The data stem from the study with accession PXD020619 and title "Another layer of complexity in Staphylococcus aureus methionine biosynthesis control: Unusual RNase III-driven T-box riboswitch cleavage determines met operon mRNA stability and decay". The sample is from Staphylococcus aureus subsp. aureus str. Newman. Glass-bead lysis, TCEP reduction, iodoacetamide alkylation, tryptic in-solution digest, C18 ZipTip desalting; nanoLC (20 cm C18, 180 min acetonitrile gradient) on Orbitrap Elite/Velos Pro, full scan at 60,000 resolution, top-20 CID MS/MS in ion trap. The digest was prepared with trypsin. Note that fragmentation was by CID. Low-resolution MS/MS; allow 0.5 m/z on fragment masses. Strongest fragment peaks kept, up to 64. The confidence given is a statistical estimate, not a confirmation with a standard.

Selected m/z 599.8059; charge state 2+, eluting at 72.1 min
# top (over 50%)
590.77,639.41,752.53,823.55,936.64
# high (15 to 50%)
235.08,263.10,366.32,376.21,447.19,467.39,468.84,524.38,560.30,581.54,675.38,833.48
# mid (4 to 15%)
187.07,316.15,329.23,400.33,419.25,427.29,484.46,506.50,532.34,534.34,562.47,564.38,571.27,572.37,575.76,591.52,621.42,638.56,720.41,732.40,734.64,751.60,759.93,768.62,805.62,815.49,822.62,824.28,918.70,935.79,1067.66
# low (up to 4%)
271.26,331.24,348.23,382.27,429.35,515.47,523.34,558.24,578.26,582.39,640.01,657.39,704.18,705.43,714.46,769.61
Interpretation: MMIALDGTPNK[+8.0142] (prob. 0.99)
Calculated monoisotopic mass: 1197.5977 Da; Bonds covered: 8 of 10; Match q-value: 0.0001; From protein: Enolase (eno, A6QF85); Position in protein: 95-105; Species: Staphylococcus aureus; Precursor neutral mass: 1197.597 Da
Matched peaks: 366.32 -> y3, 467.39 -> y4, 524.38 -> y5, 639.41 -> y6, 752.53 -> y7, 823.55 -> y8, 936.64 -> y9, 468.84 -> y9++, 1067.66 -> y10, 534.34 -> y10++, 263.10 -> b2, 376.21 -> b3, 447.19 -> b4, 560.30 -> b5, 675.38 -> b6, 732.40 -> b7, 833.48 -> b8, 621.42 -> y6-H2O, 918.70 -> y9-H2O, 429.35 -> b4-H2O, 657.39 -> b6-H2O, 714.46 -> b7-H2O, 815.49 -> b8-H2O, 235.08 -> a2, 419.25 -> a4, 532.34 -> a5, 590.77 -> precursor-H2O++